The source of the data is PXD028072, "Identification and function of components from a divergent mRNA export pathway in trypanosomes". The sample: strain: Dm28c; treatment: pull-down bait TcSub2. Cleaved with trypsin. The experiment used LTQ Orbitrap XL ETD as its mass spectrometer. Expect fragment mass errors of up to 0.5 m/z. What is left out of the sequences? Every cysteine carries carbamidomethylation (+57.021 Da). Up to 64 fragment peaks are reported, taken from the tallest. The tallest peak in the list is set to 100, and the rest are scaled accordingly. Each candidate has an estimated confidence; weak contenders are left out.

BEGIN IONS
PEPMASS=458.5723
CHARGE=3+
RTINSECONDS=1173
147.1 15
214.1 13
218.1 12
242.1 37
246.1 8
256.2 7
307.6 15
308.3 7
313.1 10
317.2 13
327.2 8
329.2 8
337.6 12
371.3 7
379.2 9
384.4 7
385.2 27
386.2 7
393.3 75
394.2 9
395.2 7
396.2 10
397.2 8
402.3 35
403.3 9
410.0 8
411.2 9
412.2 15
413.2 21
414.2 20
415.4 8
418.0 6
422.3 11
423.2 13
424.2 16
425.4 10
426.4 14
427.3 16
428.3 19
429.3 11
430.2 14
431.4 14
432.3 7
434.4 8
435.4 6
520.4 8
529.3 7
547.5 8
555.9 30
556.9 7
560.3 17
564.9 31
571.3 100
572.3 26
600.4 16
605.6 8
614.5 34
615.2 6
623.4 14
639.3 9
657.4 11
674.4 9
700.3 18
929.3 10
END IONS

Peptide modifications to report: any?
No modifications to list.

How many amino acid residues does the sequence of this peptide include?
Number of residues: 12.

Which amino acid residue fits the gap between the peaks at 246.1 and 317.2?
A residue mass of 71.0, that of alanine (A), matches the observed gap of 71.1.

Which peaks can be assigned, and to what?
147.1	y1
246.1	y2
256.2	b2
317.2	y3
337.6	y6^2
385.2	b3
386.2	b3 13C
393.3	y7-H2O^2
402.3	y7^2
427.3	y4-H2O
520.4	b9-H2O^2
529.3	b9^2
555.9	b10-H2O^2
560.3	y5
564.9	b10^2
571.3	b5
572.3	b5 13C
614.5	b11^2
657.4	y6-NH3
674.4	y6
700.3	b6
929.3	b8

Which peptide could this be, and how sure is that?
1. RVEADENDKAVK 99%

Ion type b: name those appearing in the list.
b2, b3, b5, b6, b8, b9, b10 and b11.